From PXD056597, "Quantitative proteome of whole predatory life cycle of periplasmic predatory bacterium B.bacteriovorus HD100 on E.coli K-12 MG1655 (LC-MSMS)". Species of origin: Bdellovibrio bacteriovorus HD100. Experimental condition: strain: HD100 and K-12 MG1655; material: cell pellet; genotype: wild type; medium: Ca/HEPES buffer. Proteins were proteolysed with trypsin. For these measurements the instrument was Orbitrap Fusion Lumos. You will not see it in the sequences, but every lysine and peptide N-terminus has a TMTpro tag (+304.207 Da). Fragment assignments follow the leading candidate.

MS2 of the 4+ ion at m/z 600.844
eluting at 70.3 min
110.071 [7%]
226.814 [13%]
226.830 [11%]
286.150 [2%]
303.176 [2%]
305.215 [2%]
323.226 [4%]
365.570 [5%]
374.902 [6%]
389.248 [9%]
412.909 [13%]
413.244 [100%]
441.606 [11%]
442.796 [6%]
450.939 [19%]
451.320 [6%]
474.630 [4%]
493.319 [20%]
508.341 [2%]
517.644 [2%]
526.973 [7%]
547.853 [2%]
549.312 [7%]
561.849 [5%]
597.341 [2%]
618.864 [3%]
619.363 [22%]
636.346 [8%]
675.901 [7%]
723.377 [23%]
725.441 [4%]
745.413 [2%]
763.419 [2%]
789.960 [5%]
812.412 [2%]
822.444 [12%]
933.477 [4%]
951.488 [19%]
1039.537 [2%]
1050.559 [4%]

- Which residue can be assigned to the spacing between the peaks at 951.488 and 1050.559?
  The gap equals 99.071 and corresponds to valine (V), which has a residue mass of 99.068.

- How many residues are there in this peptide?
  15 residues.

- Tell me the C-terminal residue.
  R, arginine.

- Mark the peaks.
  y2	303.176
y4	549.312
y5	636.346
y6	723.377
y7	822.444
y8	951.488
y9	1050.559
b2(2+)	442.796
b3(2+)	493.319
b4(2+)	561.849
b4(3+)	374.902
b5(2+)	619.363
b5(3+)	413.244
b6(2+)	675.901
b6(3+)	450.939
b7(2+)	725.441
b8(2+)	789.960
b8(3+)	526.973
y2-17	286.150
y8-18	933.477
H immonium	110.071
cleaved tag	305.215

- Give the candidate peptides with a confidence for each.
  FKTHDLVEVSSFVQR
Estimated confidence: 0.99